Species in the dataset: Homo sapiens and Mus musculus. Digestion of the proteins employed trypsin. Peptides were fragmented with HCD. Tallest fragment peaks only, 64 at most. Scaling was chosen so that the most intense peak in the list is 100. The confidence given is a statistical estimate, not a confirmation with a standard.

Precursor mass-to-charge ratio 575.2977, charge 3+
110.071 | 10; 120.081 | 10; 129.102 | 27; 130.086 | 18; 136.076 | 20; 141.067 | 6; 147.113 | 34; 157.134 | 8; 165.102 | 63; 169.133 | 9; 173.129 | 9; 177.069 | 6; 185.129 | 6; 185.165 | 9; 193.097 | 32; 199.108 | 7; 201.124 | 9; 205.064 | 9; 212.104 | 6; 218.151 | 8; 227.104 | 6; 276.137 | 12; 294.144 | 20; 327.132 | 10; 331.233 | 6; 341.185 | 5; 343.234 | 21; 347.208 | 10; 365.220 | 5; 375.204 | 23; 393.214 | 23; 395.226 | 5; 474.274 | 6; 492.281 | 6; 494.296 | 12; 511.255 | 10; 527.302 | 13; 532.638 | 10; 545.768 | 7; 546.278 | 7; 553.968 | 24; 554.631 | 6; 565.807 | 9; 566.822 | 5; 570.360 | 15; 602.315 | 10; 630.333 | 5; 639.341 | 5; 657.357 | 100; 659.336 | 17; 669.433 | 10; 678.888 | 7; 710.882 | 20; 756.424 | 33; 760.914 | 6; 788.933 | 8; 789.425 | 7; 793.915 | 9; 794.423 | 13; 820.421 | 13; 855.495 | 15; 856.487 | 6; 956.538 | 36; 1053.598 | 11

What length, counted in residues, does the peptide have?
A total of 15 residues.

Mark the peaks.
- y1 +K, 147.11
- y3 +PV, 343.23
- y5 +LN, 570.36
- y6 +V, 669.43
- y12 2+, 710.88
- y14 2+ +GV, 788.93
- b2 +M(+15.99)G, 205.06
- b6, 630.33
- y1-H2O, 129.10
- y1-NH3, 130.09
- y12-CH4SO 2+, 678.89
- b2-CH4SO, 141.07
- a2, 177.07
- a3, 276.14
- precursor-CH4SO 3+, 553.97
- Imm-Y, 136.08

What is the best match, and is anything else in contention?
  M(+15.99)GVGRLDM(+15.99)YVLNPVK (confidence 0.99)

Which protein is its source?
Microtubule-associated protein 1A (MAP1A, P78559, Homo sapiens), residues 193 to 207; number of other genes with the same peptide: 1.